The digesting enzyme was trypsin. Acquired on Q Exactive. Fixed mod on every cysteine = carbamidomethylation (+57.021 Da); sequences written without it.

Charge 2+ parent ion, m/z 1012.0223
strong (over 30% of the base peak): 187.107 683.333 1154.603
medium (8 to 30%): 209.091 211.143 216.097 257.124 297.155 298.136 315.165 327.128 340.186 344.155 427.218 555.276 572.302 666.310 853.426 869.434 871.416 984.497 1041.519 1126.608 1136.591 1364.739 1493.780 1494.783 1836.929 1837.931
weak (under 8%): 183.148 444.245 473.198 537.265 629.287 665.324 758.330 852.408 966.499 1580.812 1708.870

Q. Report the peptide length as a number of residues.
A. 20 residues.

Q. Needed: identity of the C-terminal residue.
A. Residue: alanine (A).

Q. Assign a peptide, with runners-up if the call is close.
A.
1. KAEAGGDELLGLPLESQQPA (near certain)

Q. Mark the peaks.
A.
internal-LP-28 183.148
y2 187.107
internal-LP 211.143
internal-SQ 216.097
internal-QQ 257.124
y3-18 297.155
y3-17 298.136
y3 315.165
internal-PLE 340.186
internal-SQQ 344.155
internal-PLES 427.218
internal-ESQQ 473.198
internal-PLESQ 555.276
b7 629.287
internal-PLESQQ 683.333
b8 758.330
y8-17 852.408
y8 869.434
b9 871.416
b10 984.497
b11 1041.519
a12 1126.608
b12-18 1136.591
b12 1154.603
b14 1364.739
b15 1493.780
b15 M+1 1494.783
b16 1580.812
b17 1708.870
b18 1836.929
b18 M+1 1837.931